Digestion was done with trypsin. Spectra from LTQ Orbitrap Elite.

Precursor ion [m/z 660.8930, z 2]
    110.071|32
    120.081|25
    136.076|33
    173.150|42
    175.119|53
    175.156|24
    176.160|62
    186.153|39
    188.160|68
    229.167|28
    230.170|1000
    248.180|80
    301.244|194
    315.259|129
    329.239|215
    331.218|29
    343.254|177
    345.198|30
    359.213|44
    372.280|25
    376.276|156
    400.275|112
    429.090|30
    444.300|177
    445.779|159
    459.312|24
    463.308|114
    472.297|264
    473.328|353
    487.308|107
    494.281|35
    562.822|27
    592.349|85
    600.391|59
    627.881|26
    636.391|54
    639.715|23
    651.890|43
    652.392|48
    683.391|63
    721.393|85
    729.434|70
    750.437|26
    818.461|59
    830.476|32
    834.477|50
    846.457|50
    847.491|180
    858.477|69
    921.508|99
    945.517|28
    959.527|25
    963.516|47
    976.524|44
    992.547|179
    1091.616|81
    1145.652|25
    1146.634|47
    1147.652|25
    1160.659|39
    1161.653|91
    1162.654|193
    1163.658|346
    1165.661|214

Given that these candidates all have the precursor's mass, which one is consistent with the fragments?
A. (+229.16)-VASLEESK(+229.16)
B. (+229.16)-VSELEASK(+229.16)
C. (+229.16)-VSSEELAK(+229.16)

Choose A, (+229.16)-VASLEESK(+229.16).

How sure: almost certain
Fragment matches:
tag ion: 230.170
a1: 301.244
b1: 329.239
a2: 372.280
y1: 376.276
b2: 400.275
a3: 459.312
y2: 463.308
b3: 487.308
y3: 592.349
b4: 600.391
prec-H2O²⁺: 651.890
prec-H2O²⁺ M+1: 652.392
y4: 721.393
b5: 729.434
y5: 834.477
b6: 858.477
y6: 921.508
b7: 945.517
y7: 992.547